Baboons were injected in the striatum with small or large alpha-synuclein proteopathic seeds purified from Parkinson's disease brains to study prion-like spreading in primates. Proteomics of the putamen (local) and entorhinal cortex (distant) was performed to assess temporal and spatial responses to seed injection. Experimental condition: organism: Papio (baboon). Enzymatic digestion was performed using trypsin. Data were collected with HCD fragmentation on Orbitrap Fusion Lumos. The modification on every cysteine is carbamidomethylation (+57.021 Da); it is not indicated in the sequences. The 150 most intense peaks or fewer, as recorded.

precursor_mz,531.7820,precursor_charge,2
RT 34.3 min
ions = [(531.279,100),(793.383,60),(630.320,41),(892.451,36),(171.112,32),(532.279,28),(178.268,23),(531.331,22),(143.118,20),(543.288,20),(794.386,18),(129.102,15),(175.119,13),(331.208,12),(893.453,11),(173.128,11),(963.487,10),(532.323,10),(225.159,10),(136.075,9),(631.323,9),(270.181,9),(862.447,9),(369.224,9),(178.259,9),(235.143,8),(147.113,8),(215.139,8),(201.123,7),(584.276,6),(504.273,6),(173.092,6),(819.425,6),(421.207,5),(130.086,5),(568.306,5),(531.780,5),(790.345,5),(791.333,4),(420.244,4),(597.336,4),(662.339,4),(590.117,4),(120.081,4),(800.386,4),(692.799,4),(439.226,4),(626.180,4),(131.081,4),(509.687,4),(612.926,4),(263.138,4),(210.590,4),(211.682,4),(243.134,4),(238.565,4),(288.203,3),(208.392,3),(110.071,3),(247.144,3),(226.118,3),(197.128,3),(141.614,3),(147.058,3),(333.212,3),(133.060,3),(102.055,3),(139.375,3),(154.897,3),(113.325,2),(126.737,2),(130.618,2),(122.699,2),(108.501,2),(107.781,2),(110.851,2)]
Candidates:
1. VAVYSPDGVR: confident
Modifications: none; Molecular formula: C47H75N13O15; Precursor error: -1.0 ppm; Share of listed intensity explained: 43%; Backbone bonds with an ion: 7 of 9; From protein: Calcium uniporter protein (MCU, A0A096P4Q7); Observed mass: 1061.549 Da
Matched peaks: 136.075 Y immonium, 143.118 a2, 171.112 b2, 175.119 y1, 235.143 internal VY-CO, 263.138 internal VY, 270.181 b3, 331.208 y3, 421.207 internal AVYS, 531.780 precursor 2+, 543.288 y5, 630.320 y6, 631.323 y6 isotope, 793.383 y7, 794.386 y7 isotope, 892.451 y8, 893.453 y8 isotope, 963.487 y9